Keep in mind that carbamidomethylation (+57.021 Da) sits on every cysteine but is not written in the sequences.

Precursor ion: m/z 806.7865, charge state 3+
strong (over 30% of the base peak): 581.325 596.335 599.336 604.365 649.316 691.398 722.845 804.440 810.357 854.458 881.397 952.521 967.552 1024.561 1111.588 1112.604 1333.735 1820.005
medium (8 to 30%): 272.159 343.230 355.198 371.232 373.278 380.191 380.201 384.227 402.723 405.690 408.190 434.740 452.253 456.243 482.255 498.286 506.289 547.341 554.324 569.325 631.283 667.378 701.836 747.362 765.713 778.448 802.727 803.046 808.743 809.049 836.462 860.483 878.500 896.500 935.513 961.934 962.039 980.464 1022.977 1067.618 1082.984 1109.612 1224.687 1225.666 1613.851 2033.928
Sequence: VVEGLTPTVGLQLSGLYSGSSLLK 0.99
Mods: none
Calculated mass: 2417.3417 Da
Share of listed intensity explained: 47%
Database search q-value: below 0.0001
Peak labels: 854.458 (y8), 691.398 (y7), 1024.561 (y10), 599.336 (b6), 1111.588 (y11), 1820.005 (y18), 952.521 (y19-NH3²⁺), 604.365 (y6), 596.335 (int. PTVGLQ), 581.325 (b6-H2O), 967.552 (y9), 896.500 (b9), 878.500 (b9-H2O), 498.286 (b5), 836.462 (y8-H2O), 547.341 (y5), 355.198 (int. PTVG), 373.278 (y3), 1224.687 (y12), 272.159 (int. GLT), 935.513 (b10-H2O)

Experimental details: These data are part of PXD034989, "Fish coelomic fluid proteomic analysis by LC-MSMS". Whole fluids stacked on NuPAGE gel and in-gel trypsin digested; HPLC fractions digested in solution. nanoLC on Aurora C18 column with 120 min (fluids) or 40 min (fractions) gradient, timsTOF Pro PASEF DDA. The sample was digested using trypsin. The spectra were recorded on timsTOF Pro.